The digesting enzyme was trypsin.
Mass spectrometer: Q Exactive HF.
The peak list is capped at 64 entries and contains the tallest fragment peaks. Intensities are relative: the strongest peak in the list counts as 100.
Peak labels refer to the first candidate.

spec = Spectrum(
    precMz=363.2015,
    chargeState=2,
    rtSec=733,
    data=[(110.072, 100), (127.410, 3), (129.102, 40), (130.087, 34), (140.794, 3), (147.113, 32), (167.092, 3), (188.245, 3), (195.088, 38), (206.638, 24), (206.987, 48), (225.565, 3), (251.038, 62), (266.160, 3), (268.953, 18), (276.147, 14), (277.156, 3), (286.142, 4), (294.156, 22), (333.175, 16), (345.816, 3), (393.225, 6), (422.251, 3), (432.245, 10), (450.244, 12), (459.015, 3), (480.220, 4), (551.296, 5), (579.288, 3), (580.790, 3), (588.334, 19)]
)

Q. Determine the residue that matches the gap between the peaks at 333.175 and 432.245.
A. The interval measures 99.070 and matches valine (V), residue mass 99.068.

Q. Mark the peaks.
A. imm H 110.07, y1-H2O 129.10, y1-NH3 130.09, y1 147.11, a2 167.09, b2 195.09, y5^2+ 266.16, b3-H2O 276.15, internal VGE 286.14, b3 294.16, y3 333.18, b4 393.23, a5 422.25, y4 432.25, b5 450.24, a6 551.30, b6 579.29, y6 588.33

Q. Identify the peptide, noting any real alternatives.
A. HGVVGEK
Posterior probability: 0.99

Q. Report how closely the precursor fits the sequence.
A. The m/z calculates to 363.2007, so the error is +2.3 ppm.

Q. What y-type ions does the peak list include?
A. y1, y3, y4, y5 and y6.

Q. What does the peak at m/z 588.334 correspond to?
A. Ion y6 is the peak at m/z 588.334: the last 6 residues (GVVGEK), charge 1+.

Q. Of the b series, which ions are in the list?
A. b2, b3, b4, b5 and b6.